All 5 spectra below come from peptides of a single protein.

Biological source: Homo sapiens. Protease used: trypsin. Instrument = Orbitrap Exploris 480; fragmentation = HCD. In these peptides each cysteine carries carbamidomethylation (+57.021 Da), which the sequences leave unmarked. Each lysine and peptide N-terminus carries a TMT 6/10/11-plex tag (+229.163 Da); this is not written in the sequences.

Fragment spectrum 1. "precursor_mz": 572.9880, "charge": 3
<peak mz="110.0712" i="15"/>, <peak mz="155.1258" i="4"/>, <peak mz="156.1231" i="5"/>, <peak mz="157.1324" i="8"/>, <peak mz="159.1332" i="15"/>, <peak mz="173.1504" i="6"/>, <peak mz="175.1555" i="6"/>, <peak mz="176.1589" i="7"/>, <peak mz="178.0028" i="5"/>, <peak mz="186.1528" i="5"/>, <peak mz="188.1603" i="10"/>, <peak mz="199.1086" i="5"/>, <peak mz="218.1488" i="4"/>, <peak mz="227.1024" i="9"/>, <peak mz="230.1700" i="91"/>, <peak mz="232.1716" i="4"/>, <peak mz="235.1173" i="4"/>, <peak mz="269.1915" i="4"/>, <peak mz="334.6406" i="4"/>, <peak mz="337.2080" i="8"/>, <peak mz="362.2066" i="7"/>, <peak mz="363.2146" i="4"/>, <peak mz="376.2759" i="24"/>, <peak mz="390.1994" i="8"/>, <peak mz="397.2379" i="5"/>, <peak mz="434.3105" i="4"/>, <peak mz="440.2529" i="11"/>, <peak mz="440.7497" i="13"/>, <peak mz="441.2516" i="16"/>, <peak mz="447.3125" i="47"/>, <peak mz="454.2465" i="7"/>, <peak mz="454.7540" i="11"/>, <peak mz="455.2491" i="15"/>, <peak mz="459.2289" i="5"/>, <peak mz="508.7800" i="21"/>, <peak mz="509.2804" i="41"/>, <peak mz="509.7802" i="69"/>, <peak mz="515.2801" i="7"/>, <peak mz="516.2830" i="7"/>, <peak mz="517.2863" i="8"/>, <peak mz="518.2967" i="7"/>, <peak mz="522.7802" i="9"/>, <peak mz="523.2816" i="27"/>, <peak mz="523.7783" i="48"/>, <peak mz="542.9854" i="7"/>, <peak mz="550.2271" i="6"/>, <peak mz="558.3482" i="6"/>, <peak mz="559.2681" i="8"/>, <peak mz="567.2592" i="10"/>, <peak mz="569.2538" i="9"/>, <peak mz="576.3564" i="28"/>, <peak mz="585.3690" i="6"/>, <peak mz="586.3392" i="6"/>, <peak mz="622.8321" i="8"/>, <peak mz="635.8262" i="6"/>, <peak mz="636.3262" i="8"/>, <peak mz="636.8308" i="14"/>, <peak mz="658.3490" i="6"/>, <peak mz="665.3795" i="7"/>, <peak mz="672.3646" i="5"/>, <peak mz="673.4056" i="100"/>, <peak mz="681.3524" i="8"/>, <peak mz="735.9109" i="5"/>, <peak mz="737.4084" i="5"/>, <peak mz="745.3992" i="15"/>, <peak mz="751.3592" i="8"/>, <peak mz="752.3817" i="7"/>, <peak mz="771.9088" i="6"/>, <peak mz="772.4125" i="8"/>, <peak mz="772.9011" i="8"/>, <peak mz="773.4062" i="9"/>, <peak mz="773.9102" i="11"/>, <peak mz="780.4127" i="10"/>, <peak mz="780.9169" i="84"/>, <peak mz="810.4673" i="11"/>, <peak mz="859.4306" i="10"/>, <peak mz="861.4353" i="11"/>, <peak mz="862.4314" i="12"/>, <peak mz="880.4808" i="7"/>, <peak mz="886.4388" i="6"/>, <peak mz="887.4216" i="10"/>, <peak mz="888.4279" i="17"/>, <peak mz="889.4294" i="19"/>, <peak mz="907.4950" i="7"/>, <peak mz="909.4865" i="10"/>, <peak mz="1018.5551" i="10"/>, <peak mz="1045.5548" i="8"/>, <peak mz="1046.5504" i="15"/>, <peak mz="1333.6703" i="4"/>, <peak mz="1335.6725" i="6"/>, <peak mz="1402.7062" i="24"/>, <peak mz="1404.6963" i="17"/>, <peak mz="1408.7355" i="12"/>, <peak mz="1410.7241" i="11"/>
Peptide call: CCKHPEAK, 99%
Annotated peaks:
673.41,y_4
230.17,tag ion
447.31,y_2
576.36,y_3
376.28,y_1
110.07,imm H
810.47,y_5
522.78,b_4 2+
636.33,b_6 2+ 13C
337.21,y_4 2+
390.20,b_1
454.25,b_3 2+
907.50,b_3
362.21,a_1
635.83,b_6 2+
558.35,y_3-H2O
550.23,b_2

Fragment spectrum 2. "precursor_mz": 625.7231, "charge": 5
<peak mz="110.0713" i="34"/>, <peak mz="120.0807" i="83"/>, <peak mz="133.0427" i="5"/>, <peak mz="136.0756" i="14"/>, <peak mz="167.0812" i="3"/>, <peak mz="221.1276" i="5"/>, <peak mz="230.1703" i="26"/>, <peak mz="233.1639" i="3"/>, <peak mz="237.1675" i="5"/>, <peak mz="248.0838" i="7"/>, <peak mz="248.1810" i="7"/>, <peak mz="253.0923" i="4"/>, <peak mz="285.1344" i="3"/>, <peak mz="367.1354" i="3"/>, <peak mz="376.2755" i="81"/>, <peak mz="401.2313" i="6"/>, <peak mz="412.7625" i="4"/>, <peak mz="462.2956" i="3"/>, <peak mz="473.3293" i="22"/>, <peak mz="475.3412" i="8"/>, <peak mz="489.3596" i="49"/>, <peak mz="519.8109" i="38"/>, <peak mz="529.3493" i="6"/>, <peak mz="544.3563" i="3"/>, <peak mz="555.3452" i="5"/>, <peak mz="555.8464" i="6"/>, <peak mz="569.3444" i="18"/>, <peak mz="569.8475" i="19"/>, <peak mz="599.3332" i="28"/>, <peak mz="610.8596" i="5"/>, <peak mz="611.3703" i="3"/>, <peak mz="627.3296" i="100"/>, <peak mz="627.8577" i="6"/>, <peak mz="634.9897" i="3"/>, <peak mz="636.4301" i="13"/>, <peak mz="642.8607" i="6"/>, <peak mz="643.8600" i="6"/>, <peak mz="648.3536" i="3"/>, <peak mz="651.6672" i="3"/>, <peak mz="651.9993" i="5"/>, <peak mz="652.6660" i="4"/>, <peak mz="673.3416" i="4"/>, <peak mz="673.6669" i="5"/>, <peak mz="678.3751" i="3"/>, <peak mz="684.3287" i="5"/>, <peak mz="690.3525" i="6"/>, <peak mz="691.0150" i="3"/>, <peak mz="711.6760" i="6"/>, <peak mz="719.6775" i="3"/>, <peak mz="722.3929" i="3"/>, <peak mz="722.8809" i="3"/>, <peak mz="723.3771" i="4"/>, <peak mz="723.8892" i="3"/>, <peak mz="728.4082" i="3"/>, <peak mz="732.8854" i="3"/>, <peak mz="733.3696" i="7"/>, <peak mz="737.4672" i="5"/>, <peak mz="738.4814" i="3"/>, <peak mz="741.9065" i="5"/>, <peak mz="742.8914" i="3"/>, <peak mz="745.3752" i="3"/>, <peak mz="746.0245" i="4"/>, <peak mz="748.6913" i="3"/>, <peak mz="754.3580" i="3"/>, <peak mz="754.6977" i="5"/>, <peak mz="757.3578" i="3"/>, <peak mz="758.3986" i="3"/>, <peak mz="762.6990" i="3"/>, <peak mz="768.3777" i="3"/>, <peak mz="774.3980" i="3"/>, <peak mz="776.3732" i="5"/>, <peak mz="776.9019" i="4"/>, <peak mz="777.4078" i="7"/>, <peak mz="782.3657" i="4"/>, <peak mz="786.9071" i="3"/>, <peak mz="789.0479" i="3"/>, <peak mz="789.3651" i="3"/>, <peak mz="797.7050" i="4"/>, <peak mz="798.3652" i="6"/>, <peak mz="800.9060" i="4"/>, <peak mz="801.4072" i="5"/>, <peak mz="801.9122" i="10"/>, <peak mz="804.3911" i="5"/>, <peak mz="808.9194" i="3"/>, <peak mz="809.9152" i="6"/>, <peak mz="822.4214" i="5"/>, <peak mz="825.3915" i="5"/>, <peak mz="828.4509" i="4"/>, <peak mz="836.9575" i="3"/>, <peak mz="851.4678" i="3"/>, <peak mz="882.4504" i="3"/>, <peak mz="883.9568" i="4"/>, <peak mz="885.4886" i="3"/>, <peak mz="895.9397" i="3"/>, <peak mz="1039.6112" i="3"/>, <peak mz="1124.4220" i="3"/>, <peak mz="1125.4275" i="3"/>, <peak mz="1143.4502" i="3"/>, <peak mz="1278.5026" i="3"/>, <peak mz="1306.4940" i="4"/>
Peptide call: LVRPEVDVM[Oxidation]CTAFHDNEETFLK, 99%
Annotated peaks:
120.08,imm F
376.28,y_1
489.36,y_2
519.81,b_7 2+
110.07,imm H
230.17,tag ion
569.85,b_8 2+ 13C
569.34,b_8 2+
636.43,y_3
642.86,b_9 2+
133.04,imm C(cam)
737.47,y_4
412.76,b_5 2+
723.38,b_10 2+ 13C
882.45,b_13 2+
722.88,b_10 2+
367.14,int HDN
462.30,b_6 2+
808.92,b_12 2+

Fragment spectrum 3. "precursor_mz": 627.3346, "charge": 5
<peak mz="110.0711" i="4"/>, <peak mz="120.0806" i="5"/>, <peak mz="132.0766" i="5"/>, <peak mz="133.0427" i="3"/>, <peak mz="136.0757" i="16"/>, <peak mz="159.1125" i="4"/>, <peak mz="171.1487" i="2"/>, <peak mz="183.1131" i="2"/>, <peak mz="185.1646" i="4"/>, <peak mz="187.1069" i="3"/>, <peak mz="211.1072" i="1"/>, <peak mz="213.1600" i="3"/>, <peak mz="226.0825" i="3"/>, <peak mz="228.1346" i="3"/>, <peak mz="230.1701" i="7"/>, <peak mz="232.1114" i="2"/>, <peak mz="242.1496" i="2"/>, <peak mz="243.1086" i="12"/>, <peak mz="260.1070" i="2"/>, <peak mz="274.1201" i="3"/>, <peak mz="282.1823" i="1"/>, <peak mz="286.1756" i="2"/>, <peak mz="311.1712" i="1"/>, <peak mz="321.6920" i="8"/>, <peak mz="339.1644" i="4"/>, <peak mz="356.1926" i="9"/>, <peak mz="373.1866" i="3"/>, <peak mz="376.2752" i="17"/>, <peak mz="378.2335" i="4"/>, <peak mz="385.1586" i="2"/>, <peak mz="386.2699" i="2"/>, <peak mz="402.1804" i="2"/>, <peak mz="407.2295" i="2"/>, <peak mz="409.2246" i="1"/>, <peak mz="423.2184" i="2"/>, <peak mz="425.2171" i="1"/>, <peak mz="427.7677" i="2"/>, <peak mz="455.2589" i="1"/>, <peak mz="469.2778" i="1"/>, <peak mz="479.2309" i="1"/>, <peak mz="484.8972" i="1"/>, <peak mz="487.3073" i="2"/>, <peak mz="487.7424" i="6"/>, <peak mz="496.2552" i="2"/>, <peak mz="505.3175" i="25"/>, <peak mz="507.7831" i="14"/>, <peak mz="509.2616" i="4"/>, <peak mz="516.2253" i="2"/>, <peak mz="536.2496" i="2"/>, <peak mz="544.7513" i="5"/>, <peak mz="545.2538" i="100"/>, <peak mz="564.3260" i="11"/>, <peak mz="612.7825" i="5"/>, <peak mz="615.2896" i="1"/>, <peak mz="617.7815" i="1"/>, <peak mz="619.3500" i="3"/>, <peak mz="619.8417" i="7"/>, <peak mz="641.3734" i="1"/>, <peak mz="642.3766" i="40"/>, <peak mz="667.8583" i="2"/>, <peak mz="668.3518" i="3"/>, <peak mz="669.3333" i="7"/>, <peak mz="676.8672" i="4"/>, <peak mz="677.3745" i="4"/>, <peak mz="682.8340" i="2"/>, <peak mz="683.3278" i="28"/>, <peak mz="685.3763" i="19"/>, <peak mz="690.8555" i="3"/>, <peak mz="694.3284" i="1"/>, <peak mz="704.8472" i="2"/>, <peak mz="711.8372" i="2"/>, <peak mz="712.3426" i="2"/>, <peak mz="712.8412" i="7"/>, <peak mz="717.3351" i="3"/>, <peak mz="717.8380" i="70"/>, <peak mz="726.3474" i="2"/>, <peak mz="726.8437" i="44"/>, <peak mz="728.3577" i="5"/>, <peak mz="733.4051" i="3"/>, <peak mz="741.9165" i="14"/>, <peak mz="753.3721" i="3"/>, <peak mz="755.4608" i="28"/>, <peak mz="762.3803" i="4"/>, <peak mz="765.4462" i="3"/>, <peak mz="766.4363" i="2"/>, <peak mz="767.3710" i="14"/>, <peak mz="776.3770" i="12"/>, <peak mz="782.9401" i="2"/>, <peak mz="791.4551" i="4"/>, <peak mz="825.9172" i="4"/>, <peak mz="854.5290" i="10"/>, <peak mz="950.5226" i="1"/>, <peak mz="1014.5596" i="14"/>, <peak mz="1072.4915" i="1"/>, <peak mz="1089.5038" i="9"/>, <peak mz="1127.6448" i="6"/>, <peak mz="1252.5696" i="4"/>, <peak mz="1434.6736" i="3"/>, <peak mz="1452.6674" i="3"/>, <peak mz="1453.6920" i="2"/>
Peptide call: RMPCAEDYLSVVLNQLCVLHEK, 99%
Annotated peaks:
545.25,b_7 2+
717.84,b_10-H2O 2+
726.84,b_10 2+
642.38,y_3
755.46,y_4
683.33,b_9 2+
505.32,y_2
685.38,y_9 2+
376.28,y_1
136.08,imm Y
767.37,b_11-H2O 2+
1014.56,y_6
507.78,y_6 2+
741.92,y_10 2+
243.11,int NQ
776.38,b_11 2+
564.33,y_7 2+
854.53,y_5
356.19,int LNQ
1089.50,b_7
321.69,y_3 2+
230.17,tag ion
619.84,y_8-NH3 2+
1127.64,y_7
487.74,b_6 2+
110.07,imm H
1252.57,b_8
185.16,int VL-CO
159.11,int SV-CO
677.37,y_9-NH3 2+ 13C
791.46,y_11 2+
825.92,b_12 2+
378.23,y_4 2+
676.87,y_9-NH3 2+
1434.67,b_10-H2O
274.12,int LC
619.35,y_8-H2O 2+
133.04,imm C(cam)
187.11,int SV
733.41,y_10-NH3 2+
1452.67,b_10
228.13,int LN
213.16,int VL
232.11,int CV-CO
260.11,int CV
516.23,int NQLC
487.31,y_2-H2O
536.25,b_7-H2O 2+
286.18,int SVV
782.94,y_11-NH3 2+
423.22,b_5 2+
427.77,y_5 2+
242.15,int QL
386.27,b_1
402.18,int QLC
469.28,int LNQL
455.26,int VLNQ
479.23,b_6-NH3 2+
617.78,b_8-H2O 2+

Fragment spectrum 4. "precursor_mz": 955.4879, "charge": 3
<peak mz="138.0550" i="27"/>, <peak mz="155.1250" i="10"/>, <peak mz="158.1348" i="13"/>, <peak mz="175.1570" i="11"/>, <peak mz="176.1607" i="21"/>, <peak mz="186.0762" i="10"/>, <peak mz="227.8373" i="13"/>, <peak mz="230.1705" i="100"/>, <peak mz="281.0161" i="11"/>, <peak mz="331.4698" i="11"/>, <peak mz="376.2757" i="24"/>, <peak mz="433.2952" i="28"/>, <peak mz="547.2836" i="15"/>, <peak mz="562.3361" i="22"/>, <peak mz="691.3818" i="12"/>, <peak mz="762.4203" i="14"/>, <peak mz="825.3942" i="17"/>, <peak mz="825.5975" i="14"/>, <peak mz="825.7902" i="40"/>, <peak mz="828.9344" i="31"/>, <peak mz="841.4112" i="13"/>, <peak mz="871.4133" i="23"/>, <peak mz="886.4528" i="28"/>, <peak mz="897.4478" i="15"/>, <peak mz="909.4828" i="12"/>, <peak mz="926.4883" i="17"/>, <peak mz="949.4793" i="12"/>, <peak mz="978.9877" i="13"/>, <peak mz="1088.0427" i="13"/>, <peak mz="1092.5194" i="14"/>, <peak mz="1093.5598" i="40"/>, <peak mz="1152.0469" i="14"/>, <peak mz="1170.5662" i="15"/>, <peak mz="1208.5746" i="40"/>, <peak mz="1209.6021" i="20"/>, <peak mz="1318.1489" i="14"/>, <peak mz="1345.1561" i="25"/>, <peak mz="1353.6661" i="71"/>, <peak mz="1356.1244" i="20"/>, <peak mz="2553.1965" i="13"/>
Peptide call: CCKADDKETCFAEEGK, 99%
Annotated peaks:
230.17,tag ion
1093.56,b_5
1208.57,b_6
828.93,y_10 2+
433.30,y_2
886.45,y_11 2+
376.28,y_1
562.34,y_3
547.28,b_5 2+
1170.57,y_8
1152.05,b_13 2+
762.42,y_5
909.48,y_6
691.38,y_4
949.48,p-H2O 3+

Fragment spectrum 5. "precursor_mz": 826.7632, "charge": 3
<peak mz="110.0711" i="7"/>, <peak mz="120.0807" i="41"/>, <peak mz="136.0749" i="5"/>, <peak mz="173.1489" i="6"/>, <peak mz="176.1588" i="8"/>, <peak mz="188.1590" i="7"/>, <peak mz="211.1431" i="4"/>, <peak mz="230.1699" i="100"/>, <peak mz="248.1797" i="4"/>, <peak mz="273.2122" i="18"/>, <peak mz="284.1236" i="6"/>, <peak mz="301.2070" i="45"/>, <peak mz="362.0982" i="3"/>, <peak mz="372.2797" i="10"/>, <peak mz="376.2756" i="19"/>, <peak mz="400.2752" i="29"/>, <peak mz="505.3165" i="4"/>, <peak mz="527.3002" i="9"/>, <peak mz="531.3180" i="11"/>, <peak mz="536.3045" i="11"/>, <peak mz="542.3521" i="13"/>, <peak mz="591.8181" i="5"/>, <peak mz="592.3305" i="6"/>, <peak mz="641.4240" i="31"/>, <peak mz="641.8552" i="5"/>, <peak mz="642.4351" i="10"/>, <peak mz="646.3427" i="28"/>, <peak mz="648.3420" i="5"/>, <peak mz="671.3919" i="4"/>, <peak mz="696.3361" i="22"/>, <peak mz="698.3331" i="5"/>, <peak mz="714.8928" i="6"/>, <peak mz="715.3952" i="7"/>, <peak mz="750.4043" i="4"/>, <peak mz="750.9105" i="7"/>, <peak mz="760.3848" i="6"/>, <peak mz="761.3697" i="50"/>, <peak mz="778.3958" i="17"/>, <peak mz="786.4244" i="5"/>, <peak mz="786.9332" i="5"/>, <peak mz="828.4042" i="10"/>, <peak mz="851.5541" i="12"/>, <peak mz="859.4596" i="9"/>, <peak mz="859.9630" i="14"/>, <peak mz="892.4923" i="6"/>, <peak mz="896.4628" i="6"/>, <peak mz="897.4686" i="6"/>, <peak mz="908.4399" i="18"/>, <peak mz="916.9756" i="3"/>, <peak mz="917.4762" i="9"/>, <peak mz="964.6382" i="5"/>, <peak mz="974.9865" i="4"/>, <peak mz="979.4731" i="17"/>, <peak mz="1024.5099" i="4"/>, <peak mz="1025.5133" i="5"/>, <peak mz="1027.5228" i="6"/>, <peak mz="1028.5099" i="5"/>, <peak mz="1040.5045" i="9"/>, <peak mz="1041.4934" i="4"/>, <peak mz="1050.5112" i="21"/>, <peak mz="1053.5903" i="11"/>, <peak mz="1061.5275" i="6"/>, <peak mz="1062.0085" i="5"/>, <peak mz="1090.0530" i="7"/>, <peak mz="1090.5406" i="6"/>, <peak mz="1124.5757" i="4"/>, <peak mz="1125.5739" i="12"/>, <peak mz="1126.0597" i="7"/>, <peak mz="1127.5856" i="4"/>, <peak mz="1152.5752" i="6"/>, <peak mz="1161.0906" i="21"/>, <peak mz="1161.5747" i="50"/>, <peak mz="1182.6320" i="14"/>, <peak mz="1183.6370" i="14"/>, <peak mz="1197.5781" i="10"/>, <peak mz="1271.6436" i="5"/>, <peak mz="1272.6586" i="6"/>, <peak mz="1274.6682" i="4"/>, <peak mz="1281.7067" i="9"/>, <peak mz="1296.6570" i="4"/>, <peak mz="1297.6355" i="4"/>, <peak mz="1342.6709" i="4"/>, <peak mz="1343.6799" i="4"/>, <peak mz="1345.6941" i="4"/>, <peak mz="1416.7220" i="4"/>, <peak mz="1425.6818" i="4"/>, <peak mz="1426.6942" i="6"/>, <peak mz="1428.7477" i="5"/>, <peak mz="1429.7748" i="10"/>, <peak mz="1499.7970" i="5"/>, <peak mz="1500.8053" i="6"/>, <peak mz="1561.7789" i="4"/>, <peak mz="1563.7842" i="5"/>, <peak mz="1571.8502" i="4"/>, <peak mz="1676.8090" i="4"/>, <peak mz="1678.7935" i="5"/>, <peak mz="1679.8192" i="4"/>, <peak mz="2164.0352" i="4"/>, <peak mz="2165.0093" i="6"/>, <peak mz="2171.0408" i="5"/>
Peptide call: AVMDDFAAFVEKCCK, 99%
Annotated peaks:
230.17,tag ion
761.37,b_5
301.21,b_1
120.08,imm F
400.28,b_2
646.34,b_4
696.34,y_3
1050.51,b_8
376.28,y_1
273.21,a_1
908.44,b_6
979.47,b_7
1183.64,y_5 13C
1182.63,y_5
859.96,y_10 2+ 13C
536.30,y_2
1053.59,y_4
531.32,b_3
372.28,a_2
1197.58,b_9
527.30,y_4 2+
1281.71,y_6
859.46,y_10 2+
750.91,y_8 2+ 13C
715.40,y_7 2+ 13C
714.89,y_7 2+
1500.81,y_8 13C
1426.69,b_11 13C
591.82,y_5 2+
1499.80,y_8
750.40,y_8 2+
1425.68,b_11
1296.66,b_10
916.98,y_11 2+
362.10,int MDD

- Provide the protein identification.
  Albumin (ALB, P02768).

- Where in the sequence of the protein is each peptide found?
  LVRPEVDVMCTAFHDNEETFLK (139-160), CCKHPEAK (461-468), RMPCAEDYLSVVLNQLCVLHEK (469-490), AVMDDFAAFVEKCCK (570-584), CCKADDKETCFAEEGK (582-597).

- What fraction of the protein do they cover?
  They account for 80 of the protein's 609 residues (13%).